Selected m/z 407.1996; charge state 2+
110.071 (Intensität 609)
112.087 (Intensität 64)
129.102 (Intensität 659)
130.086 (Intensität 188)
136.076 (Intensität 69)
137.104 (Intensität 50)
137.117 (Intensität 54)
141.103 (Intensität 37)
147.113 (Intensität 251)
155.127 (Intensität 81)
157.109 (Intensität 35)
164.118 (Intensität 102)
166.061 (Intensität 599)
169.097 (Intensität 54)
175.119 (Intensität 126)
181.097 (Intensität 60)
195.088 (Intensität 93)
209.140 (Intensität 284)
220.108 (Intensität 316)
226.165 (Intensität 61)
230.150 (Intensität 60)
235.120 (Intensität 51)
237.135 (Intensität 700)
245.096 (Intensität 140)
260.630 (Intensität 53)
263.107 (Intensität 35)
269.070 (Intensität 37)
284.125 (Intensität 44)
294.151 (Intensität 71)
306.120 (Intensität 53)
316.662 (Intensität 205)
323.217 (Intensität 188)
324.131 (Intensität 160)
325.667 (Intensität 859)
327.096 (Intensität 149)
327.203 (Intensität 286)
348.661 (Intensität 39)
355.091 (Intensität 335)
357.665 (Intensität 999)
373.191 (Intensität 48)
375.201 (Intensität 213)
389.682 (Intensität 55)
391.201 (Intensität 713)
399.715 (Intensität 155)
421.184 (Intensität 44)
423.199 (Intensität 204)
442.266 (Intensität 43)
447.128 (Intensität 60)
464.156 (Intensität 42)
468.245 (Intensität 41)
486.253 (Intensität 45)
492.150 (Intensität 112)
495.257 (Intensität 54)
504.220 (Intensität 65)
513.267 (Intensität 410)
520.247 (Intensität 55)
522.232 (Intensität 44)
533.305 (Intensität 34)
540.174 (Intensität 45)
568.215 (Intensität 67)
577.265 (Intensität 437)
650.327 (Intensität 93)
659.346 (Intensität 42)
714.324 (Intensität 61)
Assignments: 110.071 is immonium H | 129.102 is y1-H2O | 130.086 is y1-NH3 | 147.113 is y1 | 195.088 is int HG | 209.140 is a2 | 230.150 is y2-CH4SO | 237.135 is b2 | 245.096 is int PM[Oxidation] | 260.630 is b5^2+ | 284.125 is int GEP | 306.120 is int HGE-H2O | 324.131 is int HGE | 325.667 is y6-CH4SO^2+ | 327.203 is y3-CH4SO | 348.661 is y6-H2O^2+ | 357.665 is y6^2+ | 373.191 is y3-H2O | 375.201 is prec-CH4SO^2+ | 391.201 is y3 | 421.184 is int HGEP | 423.199 is b4 | 513.267 is y5-CH4SO | 520.247 is b5 | 577.265 is y5 | 650.327 is y6-CH4SO | 714.324 is y6
Sequence: VHGEPM[Oxidation]K (very strong)
PTMs: oxidation on M6
Formula: C34H56N10O11S
Calculated mass: 812.3851 Da
Explained intensity: 68%
Bonds covered: 5 of 6
Precursor neutral mass: 812.385 Da

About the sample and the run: Digested with trypsin. MS instrument: Orbitrap Exploris 480 | fragmentation: HCD.